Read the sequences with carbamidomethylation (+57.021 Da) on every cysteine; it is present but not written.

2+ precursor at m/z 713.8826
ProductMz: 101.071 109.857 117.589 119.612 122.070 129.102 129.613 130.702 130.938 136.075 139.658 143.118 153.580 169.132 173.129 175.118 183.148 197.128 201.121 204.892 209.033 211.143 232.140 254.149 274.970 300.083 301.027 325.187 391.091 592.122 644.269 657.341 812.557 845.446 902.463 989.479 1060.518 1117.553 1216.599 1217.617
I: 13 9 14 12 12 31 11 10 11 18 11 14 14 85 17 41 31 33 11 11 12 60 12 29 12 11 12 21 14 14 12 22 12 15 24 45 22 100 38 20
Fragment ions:
  175.118 y1
  845.446 y7
  902.463 y8
  1117.553 y11
  657.341 y13++
  211.143 b2
  183.148 a2
  254.149 internal-PVG
  325.187 internal-PVGA
  101.071 immonium Q
Assignment: IPVGASGSEQNIVR (prob. 99%)
Formula: C60H103N19O21
Monoisotopic mass: 1425.7576 Da
Precursor mass error: -4.9 ppm
Intensity explained: 39%
Source protein: Lipoprotein (NITMOv2_1120, A0A0K2G9A4)
Position in protein: 40-53
Taxon: Nitrospira moscoviensis
Measured neutral mass: 1425.751 Da

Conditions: Species: Nitrospira moscoviensis. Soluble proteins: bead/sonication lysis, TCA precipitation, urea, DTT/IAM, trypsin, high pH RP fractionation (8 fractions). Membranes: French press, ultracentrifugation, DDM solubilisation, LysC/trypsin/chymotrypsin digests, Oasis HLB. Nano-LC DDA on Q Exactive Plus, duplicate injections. Conditions of this sample: run type: fraction series; strain: M-1; genome: NZ_CP011801.1; material: cells; medium: NOB mineral salts medium with nitrite; setting: membrane bioreactor, steady state; extract: soluble protein fraction, high pH reversed-phase fractionated; fraction: high pH fraction 3. The digest was prepared with trypsin.